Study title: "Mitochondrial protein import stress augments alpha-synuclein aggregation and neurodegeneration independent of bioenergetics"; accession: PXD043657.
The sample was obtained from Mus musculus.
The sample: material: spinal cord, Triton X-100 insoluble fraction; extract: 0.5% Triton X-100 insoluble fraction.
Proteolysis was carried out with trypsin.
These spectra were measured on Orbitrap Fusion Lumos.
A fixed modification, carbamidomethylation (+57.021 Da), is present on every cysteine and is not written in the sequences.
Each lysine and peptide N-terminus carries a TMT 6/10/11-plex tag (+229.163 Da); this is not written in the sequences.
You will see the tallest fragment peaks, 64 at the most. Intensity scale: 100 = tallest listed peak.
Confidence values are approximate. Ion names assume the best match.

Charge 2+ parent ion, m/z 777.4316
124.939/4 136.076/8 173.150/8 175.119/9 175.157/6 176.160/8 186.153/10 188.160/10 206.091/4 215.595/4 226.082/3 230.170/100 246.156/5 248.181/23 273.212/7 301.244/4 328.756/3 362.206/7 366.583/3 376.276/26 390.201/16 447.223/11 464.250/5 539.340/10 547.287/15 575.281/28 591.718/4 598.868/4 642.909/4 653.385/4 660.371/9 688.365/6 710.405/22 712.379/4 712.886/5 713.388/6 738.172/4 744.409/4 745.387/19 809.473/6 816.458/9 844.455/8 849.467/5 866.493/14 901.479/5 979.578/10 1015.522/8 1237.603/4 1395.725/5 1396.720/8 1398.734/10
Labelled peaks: immonium Y 136.076 | whole tag 230.170 | a1 362.206 | y1 376.276 | b1 390.201 | b2 447.223 | y2 539.340 | a3 547.287 | b3 575.281 | y3 653.385 | a4 660.371 | b4 688.365 | y4 710.405 | b5 745.387 | y5 809.473 | a6 816.458 | b6 844.455 | y6-NH3 849.467 | y6 866.493 | b7 901.479 | y7 979.578 | b8 1015.522
Candidate peptides:
1. CGQLGVGNYK: very strong
PTMs: only the fixed ones
Theoretical neutral mass: 1552.8437 Da
Mass error: +3.2 ppm
Share of listed intensity explained: 66%
Backbone bonds with an ion: 9 of 9
Protein: Serine/threonine-protein kinase Nek9 (Nek9, Q8K1R7)
Location: 626-635